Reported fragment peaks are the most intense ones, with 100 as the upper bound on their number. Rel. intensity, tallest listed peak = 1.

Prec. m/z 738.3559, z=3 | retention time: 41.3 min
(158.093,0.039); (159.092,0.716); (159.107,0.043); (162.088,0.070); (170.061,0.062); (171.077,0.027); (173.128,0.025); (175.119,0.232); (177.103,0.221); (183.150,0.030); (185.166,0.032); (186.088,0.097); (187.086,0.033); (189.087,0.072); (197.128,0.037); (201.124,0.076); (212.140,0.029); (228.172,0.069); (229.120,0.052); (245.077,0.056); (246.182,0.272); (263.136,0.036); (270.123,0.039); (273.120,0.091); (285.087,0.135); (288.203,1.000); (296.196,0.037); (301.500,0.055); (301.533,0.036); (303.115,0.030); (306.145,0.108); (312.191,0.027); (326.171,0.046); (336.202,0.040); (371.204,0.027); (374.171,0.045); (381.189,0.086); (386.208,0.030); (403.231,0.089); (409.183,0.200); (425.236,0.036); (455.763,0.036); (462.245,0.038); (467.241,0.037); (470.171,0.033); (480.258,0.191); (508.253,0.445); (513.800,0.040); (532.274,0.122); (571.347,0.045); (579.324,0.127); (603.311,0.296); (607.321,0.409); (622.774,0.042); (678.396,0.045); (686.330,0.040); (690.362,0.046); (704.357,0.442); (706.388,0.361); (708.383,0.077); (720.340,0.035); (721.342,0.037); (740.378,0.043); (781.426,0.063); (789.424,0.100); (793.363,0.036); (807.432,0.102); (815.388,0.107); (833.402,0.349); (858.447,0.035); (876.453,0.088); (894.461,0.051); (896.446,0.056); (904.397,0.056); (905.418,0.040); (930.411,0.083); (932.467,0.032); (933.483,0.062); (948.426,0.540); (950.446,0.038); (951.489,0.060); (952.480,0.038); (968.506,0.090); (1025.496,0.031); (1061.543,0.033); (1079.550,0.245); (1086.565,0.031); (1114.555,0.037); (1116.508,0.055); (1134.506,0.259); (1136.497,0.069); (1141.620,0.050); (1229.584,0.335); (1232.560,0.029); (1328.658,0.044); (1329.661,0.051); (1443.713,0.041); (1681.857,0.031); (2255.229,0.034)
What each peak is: 158.093: y1-NH3, 159.092: immonium W, 171.077: TS-H2O internal, 173.128: VT-CO internal, 175.119: y1, 186.088: GQ internal, 189.087: TS internal, 201.124: VT internal, 229.120: DI internal, 245.077: DE internal, 273.120: SGQ internal, 288.203: y2, 336.202: HVV internal, 381.189: a4, 403.231: y3, 409.183: b4, 467.241: b10-H2O 2+, 480.258: a5, 508.253: b5, 532.274: y4, 579.324: a6, 603.311: y5, 607.321: b6, 678.396: a7, 704.357: y6, 706.388: b7, 789.424: b8-H2O, 807.432: b8, 815.388: y7-H2O, 833.402: y7, 876.453: b9-H2O, 894.461: b9, 930.411: y8-H2O, 933.483: b10-H2O, 948.426: y8, 951.489: b10, 1061.543: b11-H2O, 1079.550: b11, 1134.506: y9
ID: VGDHVVVTSGQWDETAEDIR
Confidence in the match: confident
Elemental formula: C94H145N27O35; Calculated mass: 2212.0396 Da; Backbone bonds with an ion: 16 of 19; Residues the ladder does not order: V1-H4

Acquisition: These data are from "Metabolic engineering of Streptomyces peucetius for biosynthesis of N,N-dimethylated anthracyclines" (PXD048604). The sample analysed here came from Streptomyces peucetius subsp. caesius. The peptides result from digestion with trypsin. MS2 spectra: HCD, acquired on Q Exactive HF.